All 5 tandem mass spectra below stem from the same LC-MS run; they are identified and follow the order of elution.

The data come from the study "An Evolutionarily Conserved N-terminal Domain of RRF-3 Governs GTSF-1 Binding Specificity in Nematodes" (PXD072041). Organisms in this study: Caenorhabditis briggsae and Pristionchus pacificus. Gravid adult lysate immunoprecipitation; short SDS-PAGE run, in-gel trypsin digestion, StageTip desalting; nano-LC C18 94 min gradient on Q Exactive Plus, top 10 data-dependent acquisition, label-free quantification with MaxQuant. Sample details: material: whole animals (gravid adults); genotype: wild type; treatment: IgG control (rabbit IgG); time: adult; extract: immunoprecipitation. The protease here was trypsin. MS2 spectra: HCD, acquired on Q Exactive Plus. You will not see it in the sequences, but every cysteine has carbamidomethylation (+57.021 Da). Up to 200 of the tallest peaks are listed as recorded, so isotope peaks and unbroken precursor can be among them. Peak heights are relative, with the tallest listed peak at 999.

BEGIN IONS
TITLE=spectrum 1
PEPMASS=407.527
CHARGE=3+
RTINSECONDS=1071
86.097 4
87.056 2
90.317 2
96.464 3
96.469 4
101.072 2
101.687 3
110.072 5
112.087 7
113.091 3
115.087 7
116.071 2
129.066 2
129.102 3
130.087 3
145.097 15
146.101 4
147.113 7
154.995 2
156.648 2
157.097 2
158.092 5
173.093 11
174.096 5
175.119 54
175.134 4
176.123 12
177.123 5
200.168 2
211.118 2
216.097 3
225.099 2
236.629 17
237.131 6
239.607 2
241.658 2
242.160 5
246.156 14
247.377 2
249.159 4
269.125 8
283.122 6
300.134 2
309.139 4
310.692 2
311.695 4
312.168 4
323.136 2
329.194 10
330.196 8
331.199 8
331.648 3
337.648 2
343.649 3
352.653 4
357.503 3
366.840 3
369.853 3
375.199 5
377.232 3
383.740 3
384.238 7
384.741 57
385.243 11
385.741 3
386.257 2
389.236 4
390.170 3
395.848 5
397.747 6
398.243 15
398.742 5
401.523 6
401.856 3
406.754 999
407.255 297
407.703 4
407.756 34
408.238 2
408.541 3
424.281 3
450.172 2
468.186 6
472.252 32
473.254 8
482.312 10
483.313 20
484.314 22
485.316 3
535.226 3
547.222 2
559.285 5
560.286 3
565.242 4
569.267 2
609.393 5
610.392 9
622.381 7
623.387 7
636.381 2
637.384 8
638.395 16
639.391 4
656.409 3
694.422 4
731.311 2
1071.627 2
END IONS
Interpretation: NEHSPPSPEAR (0.99)
Mods: none | Calculated monoisotopic mass: 1219.5582 Da | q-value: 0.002 | Source protein: Fibronectin type-III domain-containing protein (WBGene00107389, A0A8R1UDF7) | Position in protein: 1660-1670 | Observed mass: 1219.559 Da | Stretches of unproven order: N1-S4
Annotated peaks:
87.056  a1+
110.072  immonium H
112.087  immonium R-NH3
158.092  y1-NH3+
175.119  y1+
176.123  y1+ isotope
216.097  a2+
236.629  y4++
237.131  y4++ isotope
246.156  y2+
283.122  b5++
323.136  b6-NH3++
331.648  b6++
375.199  y3+
401.523  parent-H2O+++
401.856  parent-H2O+++ isotope
450.172  b4-H2O+
468.186  b4+
472.252  y4+
473.254  y4+ isotope
547.222  b5-H2O+
559.285  y5+
560.286  y5+ isotope
565.242  b5+
731.311  b7-H2O+

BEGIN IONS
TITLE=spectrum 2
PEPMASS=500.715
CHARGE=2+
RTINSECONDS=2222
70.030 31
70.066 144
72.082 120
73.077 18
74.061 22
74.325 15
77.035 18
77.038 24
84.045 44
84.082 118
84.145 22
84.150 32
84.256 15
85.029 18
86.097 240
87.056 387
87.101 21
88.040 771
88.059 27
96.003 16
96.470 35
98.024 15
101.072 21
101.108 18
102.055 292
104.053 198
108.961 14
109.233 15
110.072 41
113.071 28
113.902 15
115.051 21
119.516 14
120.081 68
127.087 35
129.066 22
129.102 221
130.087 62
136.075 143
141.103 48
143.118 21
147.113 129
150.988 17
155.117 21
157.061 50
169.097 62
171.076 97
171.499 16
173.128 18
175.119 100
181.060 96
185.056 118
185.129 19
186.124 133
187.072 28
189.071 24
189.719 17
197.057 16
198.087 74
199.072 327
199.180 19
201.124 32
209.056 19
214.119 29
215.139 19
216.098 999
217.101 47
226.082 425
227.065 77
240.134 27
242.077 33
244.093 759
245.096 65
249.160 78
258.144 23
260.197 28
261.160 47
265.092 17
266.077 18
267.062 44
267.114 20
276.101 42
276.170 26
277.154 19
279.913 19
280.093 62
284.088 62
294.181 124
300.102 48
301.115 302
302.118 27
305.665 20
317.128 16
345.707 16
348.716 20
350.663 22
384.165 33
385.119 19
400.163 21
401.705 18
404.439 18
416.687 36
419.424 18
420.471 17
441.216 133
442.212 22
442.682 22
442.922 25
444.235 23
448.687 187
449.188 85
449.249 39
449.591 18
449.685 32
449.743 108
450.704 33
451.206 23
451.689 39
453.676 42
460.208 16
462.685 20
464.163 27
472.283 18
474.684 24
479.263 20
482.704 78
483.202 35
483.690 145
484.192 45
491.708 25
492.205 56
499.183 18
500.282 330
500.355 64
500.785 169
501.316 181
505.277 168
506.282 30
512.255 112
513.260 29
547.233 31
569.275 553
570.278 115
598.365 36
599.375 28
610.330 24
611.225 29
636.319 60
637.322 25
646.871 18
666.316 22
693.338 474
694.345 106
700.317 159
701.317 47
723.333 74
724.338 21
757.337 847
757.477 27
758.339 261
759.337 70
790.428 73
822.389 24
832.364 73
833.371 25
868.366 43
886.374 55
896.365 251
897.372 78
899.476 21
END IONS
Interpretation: NEGMGAM[Oxidation]FK (0.99)
Mods: oxidation on M7 | Calculated monoisotopic mass: 999.4154 Da | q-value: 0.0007 | Source protein: ADP/ATP translocase (WBGene00278440, A0A454Y0P1) | Position in protein: 266-274 | Observed mass: 999.415 Da | Stretches of unproven order: none
Annotated peaks:
84.045  immonium E-H2O
84.082  immonium K-NH3
87.056  a1+
88.059  a1+ isotope
101.072  int(GA-CO)
101.108  immonium K
102.055  immonium E
104.053  immonium M
120.081  immonium F
129.066  int(GA)
129.102  y1-H2O+
130.087  y1-NH3+
147.113  y1+
187.072  int(EG)
189.071  int(GM)
216.098  a2+
217.101  a2+ isotope
226.082  b2-H2O+
227.065  b2-NH3+
244.093  b2+
245.096  b2+ isotope
276.101  int(GAM[Oxidation])
276.170  y2-H2O+
277.154  y2-NH3+
284.088  b3-NH3+
294.181  y2+
301.115  b3+
302.118  b3+ isotope
317.128  int(GMGA)
350.663  y6++
441.216  y3+
491.708  parent-H2O++
492.205  parent-NH3++
505.277  y5-CH4SO+
506.282  y5-CH4SO+ isotope
512.255  y4+
513.260  y4+ isotope
569.275  y5+
570.278  y5+ isotope
636.319  y6-CH4SO+
637.322  y6-CH4SO+ isotope
693.338  y7-CH4SO+
694.345  y7-CH4SO+ isotope
700.317  y6+
701.317  y6+ isotope
757.337  y7+
758.339  y7+ isotope
759.337  y7+ 2nd isotope
868.366  y8-H2O+
886.374  y8+

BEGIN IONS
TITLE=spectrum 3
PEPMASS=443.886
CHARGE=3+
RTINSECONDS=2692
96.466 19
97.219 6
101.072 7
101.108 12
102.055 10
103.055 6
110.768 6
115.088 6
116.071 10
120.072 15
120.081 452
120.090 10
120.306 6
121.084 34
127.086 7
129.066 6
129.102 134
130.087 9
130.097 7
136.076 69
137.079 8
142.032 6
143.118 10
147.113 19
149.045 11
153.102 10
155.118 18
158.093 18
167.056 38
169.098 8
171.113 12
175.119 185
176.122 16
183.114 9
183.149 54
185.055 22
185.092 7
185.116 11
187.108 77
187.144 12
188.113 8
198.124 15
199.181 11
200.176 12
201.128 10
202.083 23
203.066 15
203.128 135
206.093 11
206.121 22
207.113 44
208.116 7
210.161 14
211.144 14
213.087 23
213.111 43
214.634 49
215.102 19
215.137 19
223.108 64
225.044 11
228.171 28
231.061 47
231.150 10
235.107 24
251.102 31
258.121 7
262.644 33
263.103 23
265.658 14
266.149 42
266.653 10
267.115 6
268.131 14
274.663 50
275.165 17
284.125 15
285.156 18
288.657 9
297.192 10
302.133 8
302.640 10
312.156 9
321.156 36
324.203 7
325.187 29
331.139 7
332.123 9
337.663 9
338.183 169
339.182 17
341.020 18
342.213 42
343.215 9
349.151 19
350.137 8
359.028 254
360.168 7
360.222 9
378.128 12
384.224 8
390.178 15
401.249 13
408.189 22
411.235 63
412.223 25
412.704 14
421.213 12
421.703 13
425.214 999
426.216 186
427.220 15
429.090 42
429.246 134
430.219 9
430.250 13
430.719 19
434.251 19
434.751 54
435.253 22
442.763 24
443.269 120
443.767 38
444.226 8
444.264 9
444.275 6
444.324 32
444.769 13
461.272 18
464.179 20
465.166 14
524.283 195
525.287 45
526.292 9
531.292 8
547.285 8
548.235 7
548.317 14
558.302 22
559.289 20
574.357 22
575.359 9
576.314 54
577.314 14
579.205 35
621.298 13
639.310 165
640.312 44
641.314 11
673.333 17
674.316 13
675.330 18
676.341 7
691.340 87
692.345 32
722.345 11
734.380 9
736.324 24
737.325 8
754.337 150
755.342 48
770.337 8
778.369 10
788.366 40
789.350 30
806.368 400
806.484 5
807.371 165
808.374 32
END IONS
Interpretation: KVNSFDDVSYR (0.99)
Mods: none | Calculated monoisotopic mass: 1328.6361 Da | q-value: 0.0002 | Source protein: Uncharacterized protein (WBGene00111438, A0A454XUG5) | Position in protein: 1406-1416 | Observed mass: 1328.636 Da | Stretches of unproven order: K1-V2
Annotated peaks:
101.108  a1+
120.081  immonium F
121.084  immonium F isotope
136.076  immonium Y
137.079  immonium Y isotope
158.093  y1-NH3+
169.098  int(VS-H2O)
175.119  y1+
176.122  y1+ isotope
187.108  int(VS)
188.113  int(VS) isotope
200.176  a2+
202.083  int(NS)
203.066  int(DD-CO)
206.121  b4-H2O++
207.113  int(SF-CO)
208.116  int(SF-CO) isotope
210.161  b2-H2O+
211.144  b2-NH3+
213.111  y3++
215.102  int(DV)
223.108  int(SY-CO)
228.171  b2+
231.061  int(DD)
235.107  int(SF)
251.102  int(SY)
262.644  y4++
263.103  int(FD)
284.125  int(DVS-H2O)
288.657  b5++
302.133  int(DVS)
321.156  y2-NH3+
324.203  b3-H2O+
325.187  b3-NH3+
331.139  int(NSF-H2O)
332.123  int(SFD-H2O)
337.663  b6-NH3++
338.183  y2+
342.213  b3+
343.215  b3+ isotope
349.151  int(NSF)
350.137  int(SFD)
378.128  int(FDD)
401.249  a4+
408.189  y3-NH3+
411.235  b4-H2O+
412.223  b4-NH3+
425.214  y3+
426.216  y3+ isotope
427.220  y3+ 2nd isotope
429.246  b4+
430.250  b4+ isotope
464.179  int(NSFD)
524.283  y4+
525.287  y4+ isotope
526.292  y4+ 2nd isotope
548.317  a5+
558.302  b5-H2O+
559.289  b5-NH3+
576.314  b5+
577.314  b5+ isotope
621.298  y5-H2O+
639.310  y5+
640.312  y5+ isotope
641.314  y5+ 2nd isotope
673.333  b6-H2O+
674.316  b6-NH3+
691.340  b6+
692.345  b6+ isotope
736.324  y6-H2O+
737.325  y6-H2O+ isotope
754.337  y6+
755.342  y6+ isotope
778.369  a7+
806.368  b7+
807.371  b7+ isotope
808.374  b7+ 2nd isotope

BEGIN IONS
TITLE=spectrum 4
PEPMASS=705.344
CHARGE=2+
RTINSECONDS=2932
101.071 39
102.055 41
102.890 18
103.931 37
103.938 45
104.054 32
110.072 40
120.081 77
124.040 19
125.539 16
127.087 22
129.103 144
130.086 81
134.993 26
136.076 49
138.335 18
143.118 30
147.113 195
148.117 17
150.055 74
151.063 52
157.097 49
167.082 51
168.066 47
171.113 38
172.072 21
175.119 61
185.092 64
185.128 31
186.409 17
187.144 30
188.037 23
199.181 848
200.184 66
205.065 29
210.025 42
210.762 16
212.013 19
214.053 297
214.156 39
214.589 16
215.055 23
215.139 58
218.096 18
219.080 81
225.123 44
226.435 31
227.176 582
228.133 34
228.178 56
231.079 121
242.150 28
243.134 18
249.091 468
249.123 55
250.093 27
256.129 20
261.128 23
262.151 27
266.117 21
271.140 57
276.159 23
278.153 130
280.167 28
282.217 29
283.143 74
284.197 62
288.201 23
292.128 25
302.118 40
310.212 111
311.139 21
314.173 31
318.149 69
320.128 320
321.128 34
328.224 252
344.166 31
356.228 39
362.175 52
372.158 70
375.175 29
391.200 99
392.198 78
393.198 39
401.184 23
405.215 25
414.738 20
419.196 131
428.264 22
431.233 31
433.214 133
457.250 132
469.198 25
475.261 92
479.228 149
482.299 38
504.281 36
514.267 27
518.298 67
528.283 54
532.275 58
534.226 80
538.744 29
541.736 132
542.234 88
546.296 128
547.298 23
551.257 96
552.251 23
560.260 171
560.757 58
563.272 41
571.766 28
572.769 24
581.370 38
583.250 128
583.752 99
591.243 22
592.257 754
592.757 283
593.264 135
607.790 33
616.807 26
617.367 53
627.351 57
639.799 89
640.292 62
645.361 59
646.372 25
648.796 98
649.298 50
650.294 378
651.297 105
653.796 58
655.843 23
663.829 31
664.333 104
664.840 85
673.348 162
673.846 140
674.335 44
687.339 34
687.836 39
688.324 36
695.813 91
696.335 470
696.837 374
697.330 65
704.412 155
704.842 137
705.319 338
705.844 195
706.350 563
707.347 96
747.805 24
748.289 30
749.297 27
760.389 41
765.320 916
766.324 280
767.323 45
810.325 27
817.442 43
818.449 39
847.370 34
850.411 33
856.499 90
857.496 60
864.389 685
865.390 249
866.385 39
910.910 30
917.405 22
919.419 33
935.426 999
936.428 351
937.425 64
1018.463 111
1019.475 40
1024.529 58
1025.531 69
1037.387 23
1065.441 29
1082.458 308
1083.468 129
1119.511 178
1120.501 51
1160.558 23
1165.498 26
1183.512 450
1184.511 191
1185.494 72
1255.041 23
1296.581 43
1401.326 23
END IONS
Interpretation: LLTM[Oxidation]AVDGNSNMK (0.99)
Mods: oxidation on M4 | Calculated monoisotopic mass: 1408.6690 Da | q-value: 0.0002 | Source protein: Uncharacterized protein (WBGene00104946, A0A8R1YFW3) | Position in protein: 3586-3598 | Observed mass: 1408.673 Da | Stretches of unproven order: G8-N9
Annotated peaks:
104.054  immonium M
129.103  y1-H2O+
130.086  y1-NH3+
143.118  int(AV-CO)
147.113  y1+
148.117  y1+ isotope
171.113  int(AV)
172.072  int(GN)
187.144  int(LT-CO)
199.181  a2+
200.184  a2+ isotope
215.139  int(LT)
219.080  int(M[Oxidation]A)
227.176  b2+
228.178  b2+ isotope
231.079  int(TM[Oxidation]-H2O)
249.091  int(TM[Oxidation])
250.093  int(TM[Oxidation]) isotope
261.128  y2-NH3+
278.153  y2+
302.118  int(TM[Oxidation]A-H2O)
310.212  b3-H2O+
318.149  int(M[Oxidation]AV)
320.128  int(TM[Oxidation]A)
321.128  int(TM[Oxidation]A) isotope
328.224  b3+
344.166  int(LTM[Oxidation]-H2O)
362.175  int(LTM[Oxidation])
375.175  y3-NH3+
392.198  y3+
393.198  y3+ isotope
419.196  int(TM[Oxidation]AV)
433.214  int(LTM[Oxidation]A)
457.250  b4-H2O+
475.261  b4+
479.228  y4+
482.299  b5-CH4SO+
518.298  a5+
528.283  b5-H2O+
541.736  y10++
542.234  y10++ isotope
546.296  b5+
547.298  b5+ isotope
560.260  y11-CH4SO++
560.757  y11-CH4SO++ isotope
581.370  b6-CH4SO+
583.250  y11-H2O++
583.752  y11-H2O++ isotope
592.257  y11++
592.757  y11++ isotope
593.264  y11++ 2nd isotope
617.367  a6+
627.351  b6-H2O+
639.799  y12-H2O++
640.292  y12-NH3++
645.361  b6+
648.796  y12++
649.298  y12++ isotope
650.294  y6+
651.297  y6+ isotope
696.335  parent-H2O++
696.837  parent-H2O++ isotope
748.289  y7-NH3+
749.297  y7-NH3+ isotope
760.389  b7+
765.320  y7+
766.324  y7+ isotope
767.323  y7+ 2nd isotope
847.370  y8-NH3+
864.389  y8+
865.390  y8+ isotope
917.405  y9-H2O+
935.426  y9+
936.428  y9+ isotope
937.425  y9+ 2nd isotope
1018.463  y10-CH4SO+
1019.475  y10-CH4SO+ isotope
1065.441  y10-NH3+
1082.458  y10+
1083.468  y10+ isotope
1119.511  y11-CH4SO+
1165.498  y11-H2O+
1183.512  y11+
1184.511  y11+ isotope
1296.581  y12+

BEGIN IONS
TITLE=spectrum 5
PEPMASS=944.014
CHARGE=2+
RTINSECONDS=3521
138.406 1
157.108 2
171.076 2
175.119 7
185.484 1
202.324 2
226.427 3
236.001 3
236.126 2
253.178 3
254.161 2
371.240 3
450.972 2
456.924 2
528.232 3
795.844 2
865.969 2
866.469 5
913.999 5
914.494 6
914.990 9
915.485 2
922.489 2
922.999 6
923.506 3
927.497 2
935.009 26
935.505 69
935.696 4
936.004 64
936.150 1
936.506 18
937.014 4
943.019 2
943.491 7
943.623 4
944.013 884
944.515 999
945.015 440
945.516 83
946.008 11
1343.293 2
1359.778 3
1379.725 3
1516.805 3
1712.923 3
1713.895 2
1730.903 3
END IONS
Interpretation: RPNCPFVAPVIQHPVR (0.90)
Mods: only the fixed ones | Calculated monoisotopic mass: 1886.0097 Da | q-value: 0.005 | Source protein: Uncharacterized protein (WBGene00113968, A0A2A6BKQ8) | Position in protein: 281-296 | Observed mass: 1886.013 Da | Stretches of unproven order: N3-C4, P5-Q12, P14-V15
Annotated peaks:
157.108  y1-H2O+
175.119  y1+
254.161  b2+
371.240  y3+
528.232  b4+
865.969  y15++
866.469  y15++ isotope
935.009  parent-H2O++
935.505  parent-NH3++
936.004  parent-NH3++ isotope
936.506  parent-NH3++ 2nd isotope
937.014  parent-NH3++ 3rd isotope
944.013  parent++
944.515  parent++ isotope
945.015  parent++ 2nd isotope
945.516  parent++ 3rd isotope
1359.778  y12+
1379.725  b12+
1516.805  b13+
1712.923  b15+
1713.895  y15-NH3+
1730.903  y15+